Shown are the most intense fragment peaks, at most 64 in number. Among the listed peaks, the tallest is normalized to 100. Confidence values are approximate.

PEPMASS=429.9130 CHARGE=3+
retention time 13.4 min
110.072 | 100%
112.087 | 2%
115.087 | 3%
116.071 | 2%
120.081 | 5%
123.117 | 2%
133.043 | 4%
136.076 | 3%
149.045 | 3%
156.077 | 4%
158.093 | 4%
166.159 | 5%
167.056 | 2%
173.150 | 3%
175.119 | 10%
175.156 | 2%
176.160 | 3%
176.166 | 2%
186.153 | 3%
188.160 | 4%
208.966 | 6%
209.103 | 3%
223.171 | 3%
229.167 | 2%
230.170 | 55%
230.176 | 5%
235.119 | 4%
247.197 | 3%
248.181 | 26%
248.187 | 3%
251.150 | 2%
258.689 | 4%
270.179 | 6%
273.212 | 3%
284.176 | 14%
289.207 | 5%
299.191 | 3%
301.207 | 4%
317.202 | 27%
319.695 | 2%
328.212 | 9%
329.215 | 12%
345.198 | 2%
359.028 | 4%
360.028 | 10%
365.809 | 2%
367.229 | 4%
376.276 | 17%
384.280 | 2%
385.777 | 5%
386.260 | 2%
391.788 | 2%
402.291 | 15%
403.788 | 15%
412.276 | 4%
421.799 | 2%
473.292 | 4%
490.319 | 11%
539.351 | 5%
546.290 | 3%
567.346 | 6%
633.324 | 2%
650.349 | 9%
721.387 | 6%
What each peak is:
- 110.07: H immonium
- 230.17: intact tag
- 317.20: b(1)
- 376.28: y(1)
- 402.29: a(2)
- 284.18: b(3) 2+
- 490.32: y(2)
- 650.35: y(3)
- 567.35: b(3)
- 721.39: y(4)
- 289.21: a(1)
- 539.35: a(3)
- 412.28: b(2)-H2O
- 473.29: y(2)-NH3
- 133.04: C(cam) immonium
- 209.10: int. HA
- 319.70: b(4) 2+
- 251.15: int. IH
- 633.32: y(3)-NH3
Rank 1: (+229.16)-SIHAC(+57.02)NK(+229.16)
Match confidence: 0.95
Chemical formula: C49[13C]8H96N14[15N]2O15S; Monoisotopic mass: 1286.7171 Da; Intensity explained: 59%; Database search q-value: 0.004; From protein: Low-density lipoprotein receptor-related protein 5 (LRP5, O75197); Species: Homo sapiens

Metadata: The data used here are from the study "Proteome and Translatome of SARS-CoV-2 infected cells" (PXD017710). The analysed material came from Homo sapiens. Sample details: run type: fraction series; material: cells; fraction: 8. The proteins had been digested by trypsin. For these measurements the instrument was Q Exactive HF and fragmentation was done by HCD.